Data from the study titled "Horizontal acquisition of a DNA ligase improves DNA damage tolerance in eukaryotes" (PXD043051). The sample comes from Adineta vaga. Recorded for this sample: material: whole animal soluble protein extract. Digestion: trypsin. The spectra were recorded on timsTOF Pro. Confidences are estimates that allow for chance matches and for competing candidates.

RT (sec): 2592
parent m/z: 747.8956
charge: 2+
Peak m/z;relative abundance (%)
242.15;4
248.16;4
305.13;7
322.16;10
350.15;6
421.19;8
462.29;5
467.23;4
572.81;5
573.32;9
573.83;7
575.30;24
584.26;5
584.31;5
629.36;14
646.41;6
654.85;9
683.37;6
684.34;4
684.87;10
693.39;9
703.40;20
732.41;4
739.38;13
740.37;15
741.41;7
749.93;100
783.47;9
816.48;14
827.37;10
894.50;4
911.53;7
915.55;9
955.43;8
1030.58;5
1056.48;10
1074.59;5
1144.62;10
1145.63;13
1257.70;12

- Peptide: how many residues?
  Peptide length = 12 residues.

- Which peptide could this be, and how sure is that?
  WYAYQHALTITK
Est. probability: 99%

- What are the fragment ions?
  * 248.16 = y2 +TK
* 462.29 = y4 +TI
* 646.41 = y6 +AL
* 783.47 = y7 +H
* 911.53 = y8 +Q
* 1074.59 = y9 +Y
* 1145.63 = y10 +A
* 573.32 = y10++
* 654.85 = y11++ +Y
* 350.15 = b2 +WY
* 421.19 = b3 +A
* 894.50 = y8-NH3
* 322.16 = a2
* 739.38 = precursor-NH3++

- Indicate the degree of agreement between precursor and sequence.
  Calc. m/z 747.8906, error +6.7 ppm.

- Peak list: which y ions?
  y2, y4, y6, y7, y8, y9, y10 and y11.

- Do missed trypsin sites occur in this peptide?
  No site was missed.